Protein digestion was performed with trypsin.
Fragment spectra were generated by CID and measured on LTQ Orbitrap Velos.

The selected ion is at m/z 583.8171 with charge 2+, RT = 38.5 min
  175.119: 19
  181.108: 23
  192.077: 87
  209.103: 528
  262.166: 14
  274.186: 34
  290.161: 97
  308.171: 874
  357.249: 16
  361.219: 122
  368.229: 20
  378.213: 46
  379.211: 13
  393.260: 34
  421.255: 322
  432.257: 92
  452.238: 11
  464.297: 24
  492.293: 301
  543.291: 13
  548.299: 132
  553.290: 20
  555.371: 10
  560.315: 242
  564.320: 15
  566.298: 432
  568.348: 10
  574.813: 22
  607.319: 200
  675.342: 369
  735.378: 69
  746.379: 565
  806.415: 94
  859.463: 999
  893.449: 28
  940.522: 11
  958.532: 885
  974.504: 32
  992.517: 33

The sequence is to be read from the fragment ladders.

A precursor at m/z 583.8171 with charge 2+ means a neutral mass of 1165.620 Da.

y ladder (C-terminus first), start = water + proton (19.018):
y1 175.119: +156.101 = R
y2 274.186: +99.067 = V
y3 361.219: +87.033 = S
y4 432.257: +71.038 = A
y5 560.315: +128.058 = Q
y6 675.342: +115.027 = D
y7 746.379: +71.037 = A
y8 859.463: +113.084 = L/I
y9 958.532: +99.069 = V
From the end of the y ladder to the whole peptide (MH+): 208.09 = a mass that would fit A + H

b ions read from the N-terminal end; the starting point is a proton (1.007):
b2 209.103: +208.096 = a mass that would fit A + H
b3 308.171: +99.068 = V
b4 421.255: +113.084 = L/I
b5 492.293: +71.038 = A
b6 607.319: +115.026 = D
b7 735.378: +128.059 = Q
b8 806.415: +71.037 = A
b9 893.449: +87.034 = S
b10 992.517: +99.068 = V
Last b ion to MH+ minus water: 156.10 = R

Putting the steps together: <gap 208.096>VLADQASVR. This is not a full sequence. Mass does not tell L from I, so L stands for either.

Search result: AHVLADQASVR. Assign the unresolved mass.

- AH: calculated 208.096, observed 208.096
Calculated mass 1165.620 Da; observed 1165.620 Da.

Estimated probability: 0.99
Ions assigned:
- 175.119: y1
- 181.108: a2
- 209.103: b2
- 274.186: y2
- 290.161: b3-H2O
- 308.171: b3
- 361.219: y3
- 393.260: a4
- 421.255: b4
- 432.257: y4
- 464.297: a5
- 492.293: b5
- 543.291: y5-NH3
- 548.299: y10++
- 560.315: y5
- 574.813: p-H2O++
- 607.319: b6
- 675.342: y6
- 735.378: b7
- 746.379: y7
- 806.415: b8
- 859.463: y8
- 893.449: b9
- 940.522: y9-H2O
- 958.532: y9
- 974.504: b10-H2O
- 992.517: b10